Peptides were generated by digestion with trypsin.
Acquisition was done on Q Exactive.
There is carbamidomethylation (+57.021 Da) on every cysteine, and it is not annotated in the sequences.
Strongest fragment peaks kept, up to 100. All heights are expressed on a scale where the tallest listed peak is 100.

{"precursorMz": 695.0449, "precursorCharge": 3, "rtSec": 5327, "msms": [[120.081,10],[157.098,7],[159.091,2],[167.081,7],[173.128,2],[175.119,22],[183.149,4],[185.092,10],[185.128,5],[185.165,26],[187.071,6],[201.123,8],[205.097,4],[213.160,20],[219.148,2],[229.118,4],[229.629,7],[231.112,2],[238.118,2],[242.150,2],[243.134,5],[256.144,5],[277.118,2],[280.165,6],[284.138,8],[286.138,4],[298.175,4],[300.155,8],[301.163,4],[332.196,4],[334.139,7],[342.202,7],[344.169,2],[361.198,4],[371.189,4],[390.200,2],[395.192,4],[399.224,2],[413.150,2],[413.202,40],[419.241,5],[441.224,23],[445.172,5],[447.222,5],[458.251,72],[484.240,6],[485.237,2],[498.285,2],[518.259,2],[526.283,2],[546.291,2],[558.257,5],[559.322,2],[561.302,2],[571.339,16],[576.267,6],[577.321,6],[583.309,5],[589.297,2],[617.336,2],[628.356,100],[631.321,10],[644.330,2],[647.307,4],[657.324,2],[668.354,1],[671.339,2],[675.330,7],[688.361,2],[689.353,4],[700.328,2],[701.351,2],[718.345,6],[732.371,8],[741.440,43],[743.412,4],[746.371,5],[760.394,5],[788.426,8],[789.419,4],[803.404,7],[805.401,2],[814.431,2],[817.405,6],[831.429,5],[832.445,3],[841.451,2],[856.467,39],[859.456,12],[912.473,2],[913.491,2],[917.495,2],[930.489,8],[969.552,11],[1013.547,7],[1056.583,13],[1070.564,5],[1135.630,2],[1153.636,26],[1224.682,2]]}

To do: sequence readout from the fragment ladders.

The precursor at m/z 695.0449, charge 3+, has a neutral mass of 2082.113 Da.

Stepping through the y ions from the C-terminus, beginning from water plus a proton (19.018):
y1 175.119: +156.101 = R
y2 361.198: +186.079 = W
y3 458.251: +97.053 = P
y4 571.339: +113.088 = L/I
y5 628.356: +57.017 = G
y6 741.440: +113.084 = L/I
y7 856.467: +115.027 = D
y8 969.552: +113.085 = L/I
y9 1056.583: +87.031 = S
y10 1153.636: +97.053 = P
y11 1224.682: +71.046 = A
End of the y ladder to MH+: 858.44 = an open gap

b series, reading in from the N-terminus, initial value a proton (1.007):
b2 213.160: +212.153 = tentatively L/I + V, order unknown
b3 342.202: +129.042 = E
b5 546.291: +204.089 = tentatively F + G, order unknown
b6 675.330: +129.039 = E
b7 788.426: +113.096 = L/I
b8 859.456: +71.030 = A
b9 930.489: +71.033 = A

Reading, N- to C-terminus: (212.153 Da)E(204.089 Da)ELAAPSLDLGLPWR (unresolved stretches are given as masses). Any L could be I.

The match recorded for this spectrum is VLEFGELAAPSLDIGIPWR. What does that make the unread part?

Gap 212.153 -> VL (212.152)
Gap 204.089 -> FG (204.090)
Whole peptide: calculated 2082.115 Da, measured 2082.113.

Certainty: 99%
Annotation:
- 120.081: imm(F)
- 157.098: PS-CO internal
- 159.091: imm(W)
- 167.081: PS-H2O internal
- 173.128: SL-CO internal
- 175.119: y1+
- 185.092: PS internal
- 185.128: LA internal
- 185.165: a2+
- 187.071: GE internal
- 201.123: SL internal
- 205.097: FG internal
- 213.160: b2+
- 229.118: LD internal
- 229.629: y3++
- 243.134: LE internal
- 256.144: PW-CO internal
- 277.118: EF internal
- 280.165: PSL-H2O internal
- 284.138: PW internal
- 286.138: DIG internal
- 298.175: PSL internal
- 300.155: GEL internal
- 334.139: EFG internal
- 342.202: b3+
- 344.169: y2-NH3+
- 361.198: y2+
- 371.189: GELA internal
- 390.200: LEF internal
- 399.224: LDIG internal
- 413.202: PSLD internal
- 441.224: y3-NH3+
- 447.222: LEFG internal
- 458.251: y3+
- 526.283: PSLDI internal
- 546.291: b5+
- 571.339: y4+
- 577.321: y10++
- 583.309: PSLDIG internal
- 628.356: y5+
- 657.324: b6-H2O+
- 675.330: b6+
- 741.440: y6+
- 788.426: b7+
- 789.419: y15-NH3++
- 841.451: b8-H2O+
- 856.467: y7+
- 859.456: b8+
- 930.489: b9+
- 969.552: y8+
- 1056.583: y9+
- 1135.630: y10-H2O+
- 1153.636: y10+
- 1224.682: y11+